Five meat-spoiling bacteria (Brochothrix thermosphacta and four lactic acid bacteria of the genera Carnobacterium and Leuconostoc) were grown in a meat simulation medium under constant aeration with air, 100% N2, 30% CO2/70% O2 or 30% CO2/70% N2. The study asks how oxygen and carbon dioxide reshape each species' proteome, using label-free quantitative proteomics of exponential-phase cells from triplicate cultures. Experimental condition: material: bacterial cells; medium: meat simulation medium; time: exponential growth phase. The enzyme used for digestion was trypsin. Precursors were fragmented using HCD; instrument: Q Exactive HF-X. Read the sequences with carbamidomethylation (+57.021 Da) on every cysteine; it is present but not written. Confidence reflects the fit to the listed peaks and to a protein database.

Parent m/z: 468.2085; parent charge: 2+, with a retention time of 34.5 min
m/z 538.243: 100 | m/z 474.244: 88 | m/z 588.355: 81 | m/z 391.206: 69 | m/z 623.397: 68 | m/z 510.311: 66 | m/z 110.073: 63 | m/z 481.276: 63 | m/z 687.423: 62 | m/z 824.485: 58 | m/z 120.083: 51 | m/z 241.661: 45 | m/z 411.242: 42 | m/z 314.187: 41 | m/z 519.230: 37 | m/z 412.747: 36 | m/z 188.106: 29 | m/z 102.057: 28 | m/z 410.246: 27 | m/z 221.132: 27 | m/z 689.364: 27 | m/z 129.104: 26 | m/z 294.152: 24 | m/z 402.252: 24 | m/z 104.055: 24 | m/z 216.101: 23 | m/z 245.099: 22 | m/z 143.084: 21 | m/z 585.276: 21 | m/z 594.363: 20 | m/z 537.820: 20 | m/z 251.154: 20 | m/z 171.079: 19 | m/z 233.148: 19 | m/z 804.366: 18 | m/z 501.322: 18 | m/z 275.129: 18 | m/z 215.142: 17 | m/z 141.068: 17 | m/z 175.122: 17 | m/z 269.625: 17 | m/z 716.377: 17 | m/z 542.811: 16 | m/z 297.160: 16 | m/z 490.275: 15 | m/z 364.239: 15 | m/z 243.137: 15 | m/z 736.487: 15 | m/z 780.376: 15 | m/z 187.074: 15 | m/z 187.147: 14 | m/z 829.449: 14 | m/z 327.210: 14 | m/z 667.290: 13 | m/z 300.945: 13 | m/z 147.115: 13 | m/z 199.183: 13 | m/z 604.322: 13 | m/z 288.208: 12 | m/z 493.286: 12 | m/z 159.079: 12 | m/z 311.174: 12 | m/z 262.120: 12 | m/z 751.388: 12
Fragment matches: 104.055 = imm M, 147.115 = y1+, 519.230 = y4+, 804.366 = y7+
Rank 1: MGLDPCDK - probable, 90%
Calculated monoisotopic mass: 934.3888 Da | Precursor error: +14.5 ppm | Explained intensity: 5% | Bonds covered: 3 of 7 | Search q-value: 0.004 | From protein: ATP-binding cassette domain-containing protein (RAK27_04960, A0AAW9K423) | Organism: Carnobacterium maltaromaticum | Measured neutral mass: 934.402 Da